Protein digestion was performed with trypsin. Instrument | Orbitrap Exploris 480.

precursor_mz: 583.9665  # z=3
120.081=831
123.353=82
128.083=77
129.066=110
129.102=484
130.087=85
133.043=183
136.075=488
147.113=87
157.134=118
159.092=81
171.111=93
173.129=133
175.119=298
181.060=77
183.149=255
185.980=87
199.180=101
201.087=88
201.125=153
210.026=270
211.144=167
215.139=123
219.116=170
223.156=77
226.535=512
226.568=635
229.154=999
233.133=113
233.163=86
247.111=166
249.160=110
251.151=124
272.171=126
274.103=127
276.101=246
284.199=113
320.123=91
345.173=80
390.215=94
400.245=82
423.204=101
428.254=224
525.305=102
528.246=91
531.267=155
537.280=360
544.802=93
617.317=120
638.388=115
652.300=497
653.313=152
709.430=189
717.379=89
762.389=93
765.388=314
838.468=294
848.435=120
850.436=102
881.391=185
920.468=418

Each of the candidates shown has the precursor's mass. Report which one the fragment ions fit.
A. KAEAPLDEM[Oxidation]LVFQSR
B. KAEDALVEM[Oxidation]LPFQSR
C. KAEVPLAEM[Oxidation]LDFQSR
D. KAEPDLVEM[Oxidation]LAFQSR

Option C.

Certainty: secure
Ion assignments: 120.081 (Imm-F), 652.300 (y_5), 537.280 (y_4), 765.388 (y_6), 175.119 (y_1), 838.468 (b_8), 428.254 (b_4), 709.430 (b_7), 653.313 (y_11-NH3++), 638.388 (b_6), 525.305 (b_5), 390.215 (y_3)